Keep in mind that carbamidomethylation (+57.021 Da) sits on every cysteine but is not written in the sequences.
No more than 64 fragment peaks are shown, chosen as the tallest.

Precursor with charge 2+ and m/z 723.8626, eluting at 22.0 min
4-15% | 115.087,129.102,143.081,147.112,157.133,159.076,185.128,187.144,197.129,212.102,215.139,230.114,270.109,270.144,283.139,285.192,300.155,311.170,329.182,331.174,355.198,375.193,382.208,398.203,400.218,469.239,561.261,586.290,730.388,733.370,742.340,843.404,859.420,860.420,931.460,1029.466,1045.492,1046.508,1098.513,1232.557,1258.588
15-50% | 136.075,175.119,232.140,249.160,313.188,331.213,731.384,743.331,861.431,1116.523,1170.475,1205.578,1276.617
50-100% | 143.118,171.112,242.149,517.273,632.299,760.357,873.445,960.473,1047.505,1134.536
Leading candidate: AVAASSSLQN[+0.9840]GEVGR
Probability: 99%
Modified residues: deamidation on N10 | Molecular formula: C58H99N19O24 | Theoretical neutral mass: 1445.7110 Da | Error: -0.3 ppm | Share of listed intensity explained: 77% | Bond coverage: 12 of 14 | Protein: Uncharacterized protein (SMACR_08065, A0A8S8ZNP4) | Location: 859-873 | Species: Sordaria macrospora | Order not fixed by the main ion series: A1-V2, G11-E12
Ions assigned: 632.299 = y6; 1134.536 = y11; 242.149 = b3; 760.357 = y7; 517.273 = y5; 1047.505 = y10; 171.112 = b2; 960.473 = y9; 143.118 = a2; 873.445 = y8; 1205.578 = y12; 1276.617 = y13; 232.140 = y2; 743.331 = y7-NH3; 1116.523 = b12; 331.213 = y3; 313.188 = b4; 175.119 = y1; 230.114 = internal-AAS; 742.340 = y7-H2O; 285.192 = a4; 311.170 = internal-SLQ-H2O; 1098.513 = b12-H2O; 212.102 = internal-AAS-H2O; 143.081 = internal-AA; 159.076 = internal-AS; 1258.588 = y13-H2O; 382.208 = b5-H2O; 115.087 = internal-AA-CO; 329.182 = internal-SLQ; 400.218 = b5; 469.239 = b6-H2O

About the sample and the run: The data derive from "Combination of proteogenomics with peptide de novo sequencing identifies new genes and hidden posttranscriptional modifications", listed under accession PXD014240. Organism: Sordaria macrospora. Conditions of this sample: strain: R19027 (wild type); genotype: wild type; genome: PRJNA391581; material: mycelium; time: 7 days; medium: BMM liquid medium; method: trypsin digestion, pH 8. Proteolysis was carried out with trypsin.